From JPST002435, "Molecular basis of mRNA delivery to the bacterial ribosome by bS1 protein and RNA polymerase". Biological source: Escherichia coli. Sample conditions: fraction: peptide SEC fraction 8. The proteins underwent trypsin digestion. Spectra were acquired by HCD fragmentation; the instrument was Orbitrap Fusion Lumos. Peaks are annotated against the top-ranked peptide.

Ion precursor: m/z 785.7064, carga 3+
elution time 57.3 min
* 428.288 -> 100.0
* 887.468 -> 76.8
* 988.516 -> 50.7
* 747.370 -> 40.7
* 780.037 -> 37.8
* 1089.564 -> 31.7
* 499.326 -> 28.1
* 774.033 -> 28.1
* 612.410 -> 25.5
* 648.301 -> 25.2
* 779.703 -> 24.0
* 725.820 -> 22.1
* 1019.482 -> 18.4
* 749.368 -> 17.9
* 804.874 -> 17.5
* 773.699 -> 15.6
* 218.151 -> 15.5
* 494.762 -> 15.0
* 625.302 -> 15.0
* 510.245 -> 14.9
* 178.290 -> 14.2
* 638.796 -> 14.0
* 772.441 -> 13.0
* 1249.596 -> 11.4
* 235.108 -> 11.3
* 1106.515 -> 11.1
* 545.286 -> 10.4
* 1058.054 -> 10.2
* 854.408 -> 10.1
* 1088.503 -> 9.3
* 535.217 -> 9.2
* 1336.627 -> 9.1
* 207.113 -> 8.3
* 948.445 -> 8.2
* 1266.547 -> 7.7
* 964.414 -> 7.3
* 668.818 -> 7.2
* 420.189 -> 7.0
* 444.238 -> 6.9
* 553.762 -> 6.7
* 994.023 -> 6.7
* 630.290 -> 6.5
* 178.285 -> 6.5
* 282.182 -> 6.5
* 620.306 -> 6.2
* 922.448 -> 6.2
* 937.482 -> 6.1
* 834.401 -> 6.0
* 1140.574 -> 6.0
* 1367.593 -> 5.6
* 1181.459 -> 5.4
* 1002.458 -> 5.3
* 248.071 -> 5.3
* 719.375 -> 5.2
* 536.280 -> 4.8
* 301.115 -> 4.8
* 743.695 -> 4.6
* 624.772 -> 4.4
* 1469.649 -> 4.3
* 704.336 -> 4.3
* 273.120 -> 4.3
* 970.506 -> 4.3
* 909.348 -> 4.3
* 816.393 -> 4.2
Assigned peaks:
y2 +AK: 218.151
y4 +PL: 428.288
y5 +A: 499.326
y6 +L: 612.410
y7 +C[+57.0215]: 772.441
y8 +N[+0.9840]: 887.468
y8^2+: 444.238
y9 +T: 988.516
y9^2+: 494.762
y10 +T: 1089.564
y10^2+: 545.286
y11 +C[+57.0215]: 1249.596
y11^2+: 625.302
y12 +S: 1336.627
y12^2+: 668.818
y13^2+ +A: 704.336
y15^2+ +SN: 804.874
y16^2+ +V: 854.408
b2 +YA: 235.108
b4 +GQ: 420.189
b5 +D: 535.217
b6 +I: 648.301
b7 +V: 747.370
b8 +S: 834.401
b9 +N: 948.445
b10 +A: 1019.482
b11 +S: 1106.515
b12 +C[+57.0215]: 1266.547
b13 +T: 1367.593
y9-H2O: 970.506
y10-H2O^2+: 536.280
b6-H2O: 630.290
b8-H2O: 816.393
b10-NH3: 1002.458
b11-H2O: 1088.503
a2: 207.113
a6: 620.306
a7: 719.375
parent-H2O^3+: 779.703
parent-NH3^3+: 780.037
int SC[+57.0215]: 248.071
int SNA: 273.120
int LAP: 282.182
int GQD: 301.115
Top hit: YAGQDIVSNASC[+57.0215]TTN[+0.9840]C[+57.0215]LAPLAK (prob. 99%)
Mods: carbamidomethylation on C12, deamidation on N15 and carbamidomethylation on C16
Molecular formula: C98H159N27O36S2
Theoretical neutral mass: 2354.0882 Da
Error: +3.9 ppm
Intensity explained: 78%
Bonds covered: 17 of 21
Taxon: Escherichia coli
Precursor neutral mass: 2354.097 Da
Stretches of unproven order: Y1-A2, G3-Q4, P19-L20, A21-K22